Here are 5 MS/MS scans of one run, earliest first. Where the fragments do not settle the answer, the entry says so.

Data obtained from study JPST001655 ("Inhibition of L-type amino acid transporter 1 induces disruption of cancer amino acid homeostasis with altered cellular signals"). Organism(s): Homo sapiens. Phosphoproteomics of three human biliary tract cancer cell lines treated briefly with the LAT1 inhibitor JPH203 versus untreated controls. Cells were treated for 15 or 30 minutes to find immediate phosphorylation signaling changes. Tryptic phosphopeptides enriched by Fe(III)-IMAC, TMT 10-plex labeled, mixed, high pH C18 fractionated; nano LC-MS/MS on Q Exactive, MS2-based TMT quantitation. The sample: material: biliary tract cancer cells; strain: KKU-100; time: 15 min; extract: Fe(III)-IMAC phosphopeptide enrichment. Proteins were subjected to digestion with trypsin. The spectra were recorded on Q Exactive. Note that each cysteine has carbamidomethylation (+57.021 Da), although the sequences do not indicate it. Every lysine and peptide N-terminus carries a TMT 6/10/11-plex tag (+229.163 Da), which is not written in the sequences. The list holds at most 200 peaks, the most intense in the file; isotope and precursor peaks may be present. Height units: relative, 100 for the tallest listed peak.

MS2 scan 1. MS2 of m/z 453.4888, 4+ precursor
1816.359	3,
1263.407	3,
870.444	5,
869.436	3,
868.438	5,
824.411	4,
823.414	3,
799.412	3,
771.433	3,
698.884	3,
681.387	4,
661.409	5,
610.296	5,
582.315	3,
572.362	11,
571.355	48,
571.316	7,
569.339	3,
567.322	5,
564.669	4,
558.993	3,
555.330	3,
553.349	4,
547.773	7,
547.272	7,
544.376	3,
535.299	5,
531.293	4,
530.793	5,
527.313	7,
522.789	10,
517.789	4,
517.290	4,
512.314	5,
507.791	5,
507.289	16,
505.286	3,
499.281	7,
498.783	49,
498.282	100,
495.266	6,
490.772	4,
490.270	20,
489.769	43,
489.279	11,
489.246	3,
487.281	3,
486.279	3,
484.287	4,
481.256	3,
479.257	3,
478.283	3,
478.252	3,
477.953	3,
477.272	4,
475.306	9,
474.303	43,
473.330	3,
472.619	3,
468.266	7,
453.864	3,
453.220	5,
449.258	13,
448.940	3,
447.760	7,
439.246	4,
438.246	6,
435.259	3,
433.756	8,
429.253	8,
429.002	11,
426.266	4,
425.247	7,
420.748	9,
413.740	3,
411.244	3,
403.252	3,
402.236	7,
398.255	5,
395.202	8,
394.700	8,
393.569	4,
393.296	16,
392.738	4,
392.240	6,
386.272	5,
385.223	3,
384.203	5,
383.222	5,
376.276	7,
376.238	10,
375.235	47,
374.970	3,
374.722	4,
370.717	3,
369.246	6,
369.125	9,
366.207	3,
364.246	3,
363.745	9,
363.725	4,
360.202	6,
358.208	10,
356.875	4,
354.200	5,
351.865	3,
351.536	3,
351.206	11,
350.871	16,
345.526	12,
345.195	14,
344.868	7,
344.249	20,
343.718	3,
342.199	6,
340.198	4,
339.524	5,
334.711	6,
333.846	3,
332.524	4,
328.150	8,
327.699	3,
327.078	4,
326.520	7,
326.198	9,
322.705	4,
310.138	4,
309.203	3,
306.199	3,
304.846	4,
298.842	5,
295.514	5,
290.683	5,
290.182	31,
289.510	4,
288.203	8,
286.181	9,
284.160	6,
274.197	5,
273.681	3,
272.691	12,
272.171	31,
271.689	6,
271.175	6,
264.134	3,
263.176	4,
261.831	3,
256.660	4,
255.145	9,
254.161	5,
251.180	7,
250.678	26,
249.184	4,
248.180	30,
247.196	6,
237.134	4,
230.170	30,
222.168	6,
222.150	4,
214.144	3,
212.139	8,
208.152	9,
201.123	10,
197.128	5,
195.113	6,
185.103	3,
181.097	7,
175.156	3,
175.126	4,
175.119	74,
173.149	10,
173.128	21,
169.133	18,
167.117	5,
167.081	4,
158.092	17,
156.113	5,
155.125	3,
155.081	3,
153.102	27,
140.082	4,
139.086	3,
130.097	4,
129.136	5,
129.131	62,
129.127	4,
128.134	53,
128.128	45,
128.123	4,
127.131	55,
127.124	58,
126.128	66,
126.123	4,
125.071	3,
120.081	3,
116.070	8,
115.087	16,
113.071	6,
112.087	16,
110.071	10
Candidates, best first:
  RGS[Phospho]RPEM[Oxidation]TPVSLR: 0.85
  RGSRPEM[Oxidation]T[Phospho]PVSLR: 0.05
Too few site-determining ions to place the modification firmly.
Mods: phosphorylation on S3 and oxidation on M7; Calculated monoisotopic mass: 1809.9124 Da; From protein: GAS2-like protein 1 (GAS2L1, Q99501)
Assigned peaks under the best match:
112.087,immonium R-17
126.123,reporter
126.128,reporter
127.124,reporter
127.131,reporter
128.123,reporter
128.128,reporter
128.134,reporter
129.127,reporter
129.131,reporter
129.136,reporter
158.092,y1-17
175.119,y1
222.150,b2(2+)
230.170,intact tag
256.660,b3-98(2+)
271.175,y2-17
284.160,PVS internal
286.181,y5(2+)
288.203,y2
327.699,y6-18(2+)
334.711,b4-98(2+)
358.208,y3-17
375.235,y3
376.238,y3 isotope
386.272,b1
426.266,b2-17
447.760,b6-98(2+)
474.303,y4
475.306,y4 isotope
512.314,b3-98
553.349,y5-18
571.355,y5
572.362,y5 isotope
610.296,b3

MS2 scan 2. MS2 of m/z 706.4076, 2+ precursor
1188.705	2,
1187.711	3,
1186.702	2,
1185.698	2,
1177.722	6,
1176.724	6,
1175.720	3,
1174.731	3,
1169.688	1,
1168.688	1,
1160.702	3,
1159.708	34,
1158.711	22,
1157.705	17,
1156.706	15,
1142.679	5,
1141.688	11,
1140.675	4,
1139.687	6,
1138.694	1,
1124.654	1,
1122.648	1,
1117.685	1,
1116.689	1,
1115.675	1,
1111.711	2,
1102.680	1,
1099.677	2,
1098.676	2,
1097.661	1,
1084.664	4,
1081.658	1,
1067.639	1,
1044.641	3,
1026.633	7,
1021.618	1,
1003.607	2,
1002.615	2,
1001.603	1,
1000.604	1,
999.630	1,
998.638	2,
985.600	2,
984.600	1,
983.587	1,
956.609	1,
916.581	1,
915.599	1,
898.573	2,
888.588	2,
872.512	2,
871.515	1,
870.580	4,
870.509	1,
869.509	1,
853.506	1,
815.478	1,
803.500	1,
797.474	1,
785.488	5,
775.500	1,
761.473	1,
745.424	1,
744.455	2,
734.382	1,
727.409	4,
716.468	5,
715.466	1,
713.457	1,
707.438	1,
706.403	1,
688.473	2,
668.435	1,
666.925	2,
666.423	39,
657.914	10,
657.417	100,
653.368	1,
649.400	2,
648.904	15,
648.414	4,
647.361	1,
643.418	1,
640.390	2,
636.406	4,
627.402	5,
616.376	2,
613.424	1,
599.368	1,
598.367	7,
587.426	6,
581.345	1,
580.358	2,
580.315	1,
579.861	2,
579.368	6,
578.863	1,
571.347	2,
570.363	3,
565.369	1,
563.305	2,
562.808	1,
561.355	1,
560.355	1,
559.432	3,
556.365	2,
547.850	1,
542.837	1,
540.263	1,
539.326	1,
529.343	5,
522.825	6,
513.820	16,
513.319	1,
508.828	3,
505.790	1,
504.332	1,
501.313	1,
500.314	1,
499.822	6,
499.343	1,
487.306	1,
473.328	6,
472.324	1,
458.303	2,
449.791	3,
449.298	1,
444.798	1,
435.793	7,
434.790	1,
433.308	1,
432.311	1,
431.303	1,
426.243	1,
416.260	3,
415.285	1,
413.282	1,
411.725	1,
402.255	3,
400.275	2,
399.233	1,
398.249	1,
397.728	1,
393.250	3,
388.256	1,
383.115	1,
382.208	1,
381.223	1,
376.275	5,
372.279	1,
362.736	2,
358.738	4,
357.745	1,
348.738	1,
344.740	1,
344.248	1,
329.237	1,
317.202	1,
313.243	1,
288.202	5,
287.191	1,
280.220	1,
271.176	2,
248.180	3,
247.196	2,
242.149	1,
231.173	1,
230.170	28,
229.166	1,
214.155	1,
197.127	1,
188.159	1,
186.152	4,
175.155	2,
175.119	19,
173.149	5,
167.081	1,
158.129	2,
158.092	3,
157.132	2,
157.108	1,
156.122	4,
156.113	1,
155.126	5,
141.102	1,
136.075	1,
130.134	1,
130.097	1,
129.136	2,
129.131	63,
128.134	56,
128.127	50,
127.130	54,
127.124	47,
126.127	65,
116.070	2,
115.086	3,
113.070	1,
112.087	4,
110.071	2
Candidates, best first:
  KES[Phospho]IQLR: 0.99
Mods: phosphorylation on S3; Calculated monoisotopic mass: 1410.8002 Da; From protein: Macrophage-stimulating protein receptor (MST1R, Q04912)
Assigned peaks:
112.087,immonium R-17
126.127,reporter
127.124,reporter
127.130,reporter
128.127,reporter
128.134,reporter
129.131,reporter
129.136,reporter
130.134,reporter
157.108,y1-18
158.092,y1-17
175.119,y1
230.170,intact tag
231.173,intact tag isotope
271.176,y2-17
288.202,y2
398.249,y3-18
399.233,y3-17
416.260,y3
449.791,b4-98(2+)
513.820,b5-98(2+)
529.343,y4
559.432,a1
562.808,b5(2+)
570.363,b6-98(2+)
587.426,b1
598.367,y5-98
599.368,y5-98 isotope
657.417,prec-98(2+)
657.914,prec-98(2+) isotope
688.473,a2
706.403,prec(2+)
716.468,b2
727.409,y6-98
785.488,b3-98
898.573,b4-98
1026.633,b5-98

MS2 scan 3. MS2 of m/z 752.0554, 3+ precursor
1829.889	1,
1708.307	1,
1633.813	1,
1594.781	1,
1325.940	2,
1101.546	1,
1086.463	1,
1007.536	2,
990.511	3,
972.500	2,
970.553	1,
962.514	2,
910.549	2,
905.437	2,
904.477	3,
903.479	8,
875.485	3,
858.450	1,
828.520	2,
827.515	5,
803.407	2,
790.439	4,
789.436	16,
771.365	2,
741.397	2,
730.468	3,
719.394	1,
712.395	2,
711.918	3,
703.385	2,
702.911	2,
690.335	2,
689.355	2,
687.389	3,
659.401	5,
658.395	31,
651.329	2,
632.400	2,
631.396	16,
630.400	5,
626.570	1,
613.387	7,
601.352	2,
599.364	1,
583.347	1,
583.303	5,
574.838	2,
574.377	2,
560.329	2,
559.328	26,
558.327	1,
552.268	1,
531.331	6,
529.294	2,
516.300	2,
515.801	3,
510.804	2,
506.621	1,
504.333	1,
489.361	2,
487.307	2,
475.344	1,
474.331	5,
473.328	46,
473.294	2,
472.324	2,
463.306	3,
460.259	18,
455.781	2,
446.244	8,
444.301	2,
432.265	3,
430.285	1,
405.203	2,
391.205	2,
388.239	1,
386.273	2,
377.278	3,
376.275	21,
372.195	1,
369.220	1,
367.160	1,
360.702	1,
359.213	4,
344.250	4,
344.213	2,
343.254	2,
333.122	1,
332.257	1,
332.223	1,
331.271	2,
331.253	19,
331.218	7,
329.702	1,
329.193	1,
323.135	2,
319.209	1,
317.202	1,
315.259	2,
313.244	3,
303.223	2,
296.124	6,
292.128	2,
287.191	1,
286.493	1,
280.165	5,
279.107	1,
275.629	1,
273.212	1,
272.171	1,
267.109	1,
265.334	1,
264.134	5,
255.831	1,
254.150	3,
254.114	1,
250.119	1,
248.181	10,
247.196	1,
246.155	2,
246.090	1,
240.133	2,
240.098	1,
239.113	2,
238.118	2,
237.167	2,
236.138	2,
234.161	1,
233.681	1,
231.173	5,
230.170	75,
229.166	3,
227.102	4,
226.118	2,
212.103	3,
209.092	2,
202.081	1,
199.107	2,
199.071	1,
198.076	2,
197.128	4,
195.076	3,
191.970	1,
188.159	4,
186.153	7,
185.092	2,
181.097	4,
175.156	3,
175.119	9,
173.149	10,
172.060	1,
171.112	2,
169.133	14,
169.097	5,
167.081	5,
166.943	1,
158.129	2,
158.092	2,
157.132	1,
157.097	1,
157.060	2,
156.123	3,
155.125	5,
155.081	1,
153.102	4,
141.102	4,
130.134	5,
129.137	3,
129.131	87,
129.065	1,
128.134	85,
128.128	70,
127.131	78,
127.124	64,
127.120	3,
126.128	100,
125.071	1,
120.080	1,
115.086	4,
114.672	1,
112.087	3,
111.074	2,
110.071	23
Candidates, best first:
  TEVVMNSQQT[Phospho]PVGTPK: 0.99
Mods: phosphorylation on T10; Calculated monoisotopic mass: 2253.1482 Da; From protein: Paralemmin-1 (PALM, O75781)
Assigned peaks:
126.128,reporter
127.120,reporter
127.124,reporter
127.131,reporter
128.128,reporter
128.134,reporter
129.131,reporter
129.137,reporter
130.134,reporter
230.170,intact tag
231.173,intact tag isotope
237.167,y2(2+)
254.150,PVG internal
303.223,a1
331.218,b1
332.223,b1 isotope
333.122,MNS internal
376.275,y1
377.278,y1 isotope
432.265,a2
455.781,y7-98(2+)
460.259,b2
473.328,y2
474.331,y2 isotope
531.331,a3
559.328,b3
560.329,b3 isotope
574.377,y3
613.387,y4-18
630.400,a4
631.396,y4
632.400,y4 isotope
658.395,b4
659.401,b4 isotope
719.394,prec-98(3+)
730.468,y5
789.436,b5
790.439,b5 isotope
827.515,y6
828.520,y6 isotope
875.485,a6
903.479,b6
904.477,b6 isotope
910.549,y7-98
962.514,a7
972.500,b7-18
990.511,b7
1101.546,b8-17

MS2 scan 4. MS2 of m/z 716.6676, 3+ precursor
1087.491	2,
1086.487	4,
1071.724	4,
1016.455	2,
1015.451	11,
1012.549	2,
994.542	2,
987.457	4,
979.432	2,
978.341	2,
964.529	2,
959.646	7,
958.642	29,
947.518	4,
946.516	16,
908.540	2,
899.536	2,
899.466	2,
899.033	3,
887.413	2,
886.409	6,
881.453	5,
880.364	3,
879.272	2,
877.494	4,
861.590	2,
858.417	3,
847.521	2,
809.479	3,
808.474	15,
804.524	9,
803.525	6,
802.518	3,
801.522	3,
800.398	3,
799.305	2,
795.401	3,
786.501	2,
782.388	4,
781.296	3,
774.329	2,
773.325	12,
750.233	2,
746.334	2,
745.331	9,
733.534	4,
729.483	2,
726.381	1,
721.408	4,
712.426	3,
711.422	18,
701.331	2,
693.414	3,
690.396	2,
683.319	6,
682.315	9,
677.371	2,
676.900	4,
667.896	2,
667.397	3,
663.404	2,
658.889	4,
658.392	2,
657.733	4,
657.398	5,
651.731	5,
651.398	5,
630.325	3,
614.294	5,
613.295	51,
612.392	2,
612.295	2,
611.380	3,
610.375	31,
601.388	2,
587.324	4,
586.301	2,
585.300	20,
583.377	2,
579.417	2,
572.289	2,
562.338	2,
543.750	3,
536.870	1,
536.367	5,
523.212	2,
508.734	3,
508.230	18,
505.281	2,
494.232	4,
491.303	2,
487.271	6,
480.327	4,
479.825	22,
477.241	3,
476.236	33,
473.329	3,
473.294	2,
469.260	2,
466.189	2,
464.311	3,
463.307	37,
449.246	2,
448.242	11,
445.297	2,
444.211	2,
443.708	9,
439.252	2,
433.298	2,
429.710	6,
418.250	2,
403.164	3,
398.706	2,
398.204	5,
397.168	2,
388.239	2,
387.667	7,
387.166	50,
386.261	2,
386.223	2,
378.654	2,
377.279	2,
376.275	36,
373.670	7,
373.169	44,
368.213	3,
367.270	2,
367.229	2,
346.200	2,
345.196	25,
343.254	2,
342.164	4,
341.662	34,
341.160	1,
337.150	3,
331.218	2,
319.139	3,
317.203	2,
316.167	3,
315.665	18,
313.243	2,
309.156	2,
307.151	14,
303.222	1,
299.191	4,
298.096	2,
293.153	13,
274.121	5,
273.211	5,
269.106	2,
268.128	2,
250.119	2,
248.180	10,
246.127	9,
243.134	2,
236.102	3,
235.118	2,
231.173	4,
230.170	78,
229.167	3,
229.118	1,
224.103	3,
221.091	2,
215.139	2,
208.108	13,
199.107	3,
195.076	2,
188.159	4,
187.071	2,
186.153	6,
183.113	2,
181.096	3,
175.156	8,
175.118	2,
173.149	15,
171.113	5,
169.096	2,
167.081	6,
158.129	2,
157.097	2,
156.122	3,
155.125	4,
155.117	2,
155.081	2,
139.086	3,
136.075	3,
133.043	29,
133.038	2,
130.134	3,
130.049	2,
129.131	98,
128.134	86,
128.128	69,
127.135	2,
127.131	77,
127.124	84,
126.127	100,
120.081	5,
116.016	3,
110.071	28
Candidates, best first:
  DMHCLEASS[Phospho]PTFSK: 0.95
Mods: phosphorylation on S9; Calculated monoisotopic mass: 2146.9834 Da; From protein: Probable helicase senataxin (SETX, Q7Z333)
Assigned peaks:
110.071,immonium H
120.081,immonium F
126.127,reporter
127.124,reporter
127.131,reporter
127.135,reporter
128.128,reporter
128.134,reporter
129.131,reporter
130.134,reporter
133.043,immonium C(cam)
171.113,PT-28 internal
181.096,PT-18 internal
199.107,PT internal
215.139,LE-28 internal
230.170,intact tag
231.173,intact tag isotope
243.134,LE internal
246.127,CL-28 internal
269.106,MH internal
274.121,CL internal
298.096,HC internal
307.151,b3(2+)
317.203,a1
345.196,b1
346.200,b1 isotope
376.275,y1
377.279,y1 isotope
387.166,b4(2+)
387.667,b4(2+) isotope
403.164,CLE internal
439.252,y6-98(2+)
443.708,b5(2+)
444.211,b5(2+) isotope
445.297,y2-18
448.242,a2
449.246,a2 isotope
463.307,y2
464.311,y2 isotope
476.236,b2
477.241,b2 isotope
508.230,b6(2+)
508.734,b6(2+) isotope
543.750,b7(2+)
585.300,a3
586.301,a3 isotope
610.375,y3
611.380,y3 isotope
613.295,b3
614.294,b3 isotope
693.414,y4-18
711.422,y4
712.426,y4 isotope
745.331,a4
746.334,a4 isotope
773.325,b4
774.329,b4 isotope
808.474,y5
809.479,y5 isotope
858.417,a5
877.494,y6-98
886.409,b5
887.413,b5 isotope
964.529,y7-98
987.457,a6
1015.451,b6
1016.455,b6 isotope
1086.487,b7
1087.491,b7 isotope

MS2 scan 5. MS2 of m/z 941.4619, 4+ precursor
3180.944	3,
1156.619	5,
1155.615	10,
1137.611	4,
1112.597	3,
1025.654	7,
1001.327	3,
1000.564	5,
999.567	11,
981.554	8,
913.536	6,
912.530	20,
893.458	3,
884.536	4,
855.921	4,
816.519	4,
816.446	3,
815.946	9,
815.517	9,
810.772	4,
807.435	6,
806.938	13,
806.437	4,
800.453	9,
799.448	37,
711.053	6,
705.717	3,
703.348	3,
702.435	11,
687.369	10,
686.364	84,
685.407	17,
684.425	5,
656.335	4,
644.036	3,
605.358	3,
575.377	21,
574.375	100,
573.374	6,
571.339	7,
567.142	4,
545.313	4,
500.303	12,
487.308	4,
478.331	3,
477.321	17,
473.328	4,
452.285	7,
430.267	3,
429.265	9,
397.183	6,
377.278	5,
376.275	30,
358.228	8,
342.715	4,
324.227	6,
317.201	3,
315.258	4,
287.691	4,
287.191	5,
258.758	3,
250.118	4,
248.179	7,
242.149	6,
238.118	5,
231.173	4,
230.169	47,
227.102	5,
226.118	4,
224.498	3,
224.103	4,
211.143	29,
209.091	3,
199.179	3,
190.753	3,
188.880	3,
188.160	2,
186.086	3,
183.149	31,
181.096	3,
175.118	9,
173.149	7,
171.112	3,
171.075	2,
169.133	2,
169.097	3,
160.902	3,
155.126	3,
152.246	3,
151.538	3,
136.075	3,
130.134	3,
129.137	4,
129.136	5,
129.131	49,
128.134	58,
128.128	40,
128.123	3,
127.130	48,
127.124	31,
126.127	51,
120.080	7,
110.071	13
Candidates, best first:
  GAAAADLLSSS[Phospho]PESQHGGTQS[Phospho]PGGGQPLLQPTK: 0.55
  GAAAADLLSSS[Phospho]PES[Phospho]QHGGTQSPGGGQPLLQPTK: 0.10
  GAAAADLLSS[Phospho]SPESQHGGTQS[Phospho]PGGGQPLLQPTK: 0.10
  GAAAADLLSSS[Phospho]PESQHGGT[Phospho]QSPGGGQPLLQPTK: 0.10
Too few site-determining ions to place the modification firmly.
From protein: Tyrosine-protein phosphatase non-receptor type 23 (PTPN23, Q9H3S7)
Assigned peaks under the best match:
110.071,immonium H
126.127,reporter
127.124,reporter
127.130,reporter
128.123,reporter
128.128,reporter
128.134,reporter
129.131,reporter
129.136,reporter
129.137,reporter
130.134,reporter
183.149,PL-28 internal
186.086,GQ internal
209.091,PE-18 internal
211.143,PL internal
226.118,QP internal
227.102,PE internal
230.169,intact tag
231.173,intact tag isotope
242.149,LQ internal
287.191,b1
324.227,PLL internal
342.715,y4-18(2+)
358.228,b2
376.275,y1
377.278,y1 isotope
397.183,PGGGQ internal
429.265,b3
430.267,b3 isotope
452.285,QPLL internal
477.321,y2
500.303,b4
571.339,b5
574.375,y3
575.377,y3 isotope
684.425,y4-18
685.407,y4-17
686.364,b6
687.369,b6 isotope
702.435,y4
799.448,b7
800.453,b7 isotope
815.517,y5
816.519,y5 isotope
884.536,a8
912.530,b8
913.536,b8 isotope
981.554,b9-18
999.567,b9
1000.564,b9 isotope
1025.654,y7
1155.615,b11-98
1156.619,b11-98 isotope